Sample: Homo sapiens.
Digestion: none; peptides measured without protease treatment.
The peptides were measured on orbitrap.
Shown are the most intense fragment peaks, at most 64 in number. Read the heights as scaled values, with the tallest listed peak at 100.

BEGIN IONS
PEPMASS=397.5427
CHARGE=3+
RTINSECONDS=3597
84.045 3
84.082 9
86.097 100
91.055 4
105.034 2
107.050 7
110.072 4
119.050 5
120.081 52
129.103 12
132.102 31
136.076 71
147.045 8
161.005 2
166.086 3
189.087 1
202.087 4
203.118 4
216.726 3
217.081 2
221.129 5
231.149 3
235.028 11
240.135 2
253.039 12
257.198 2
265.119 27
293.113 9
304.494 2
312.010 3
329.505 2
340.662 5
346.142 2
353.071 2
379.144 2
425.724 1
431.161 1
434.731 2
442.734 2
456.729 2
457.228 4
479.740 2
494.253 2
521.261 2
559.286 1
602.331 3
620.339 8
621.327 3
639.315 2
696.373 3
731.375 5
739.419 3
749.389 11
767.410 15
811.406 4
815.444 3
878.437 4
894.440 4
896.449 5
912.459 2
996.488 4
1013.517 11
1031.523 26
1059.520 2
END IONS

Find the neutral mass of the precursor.
Take the m/z, subtract 1.00728, multiply what remains by 3, and you get 1189.606 Da.

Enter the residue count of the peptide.
Its length is 9 residues.

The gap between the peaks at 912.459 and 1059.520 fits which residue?
The gap is 147.061, which matches phenylalanine (F), residue mass 147.068.

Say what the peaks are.
imm E-18 at 84.045, imm K-17 at 84.082, imm L/I at 86.097, imm F at 120.081, y1 at 132.102, imm Y at 136.076, int DT-28 at 189.087, int DT at 217.081, int KK at 257.198, a2 at 265.119, b2 at 293.113, b7^2 at 456.729, b8-18^2 at 521.261, b5 at 696.373, b6 at 811.406, b7-18 at 894.440, b7 at 912.459, a8 at 1031.523, b8 at 1059.520

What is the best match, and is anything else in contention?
{"YEKKFDTFI": "95%"}

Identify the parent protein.
Spermatogenesis-associated serine-rich protein 1 (SPATS1, Q496A3), residues 235 to 243.

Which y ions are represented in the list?
y1.

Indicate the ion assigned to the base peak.
m/z 86.097 is imm L/I: the immonium ion of leucine or isoleucine.